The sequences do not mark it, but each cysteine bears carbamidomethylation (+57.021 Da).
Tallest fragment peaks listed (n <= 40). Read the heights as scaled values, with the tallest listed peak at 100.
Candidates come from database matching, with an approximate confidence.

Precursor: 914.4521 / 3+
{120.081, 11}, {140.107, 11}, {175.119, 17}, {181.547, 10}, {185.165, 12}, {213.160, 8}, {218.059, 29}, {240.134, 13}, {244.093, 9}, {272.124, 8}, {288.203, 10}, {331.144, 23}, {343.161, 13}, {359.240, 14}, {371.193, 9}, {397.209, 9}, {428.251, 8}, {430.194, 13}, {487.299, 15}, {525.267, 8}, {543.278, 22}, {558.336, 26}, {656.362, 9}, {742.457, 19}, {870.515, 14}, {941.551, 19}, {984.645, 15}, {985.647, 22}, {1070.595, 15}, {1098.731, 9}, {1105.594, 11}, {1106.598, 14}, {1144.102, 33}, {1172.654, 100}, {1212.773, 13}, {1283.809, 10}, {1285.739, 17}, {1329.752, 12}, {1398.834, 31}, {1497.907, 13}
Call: IVSWLEYESSFSNEEAQK[+56.0262]AQALR (low)
Precursor neutral mass: 2740.334 Da
Peak labels:
ion	m/z
y5	558.336
y6	742.457
y8	941.551
y1	175.119
y4	487.299
y9	1070.595
y3	359.240
y7	870.515
a2	185.165
F immonium	120.081
y2	288.203
b2	213.160

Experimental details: Organisms in this study: Escherichia coli and Homo sapiens. Sample conditions: strain: A549; material: cells; treatment: no fixation; dose: 1 mM labeling reagent; time: 30 min labeling; medium: Ham's F-12K with 10% FBS. The digesting enzyme was trypsin. How were the spectra acquired? On Orbitrap Eclipse, using HCD.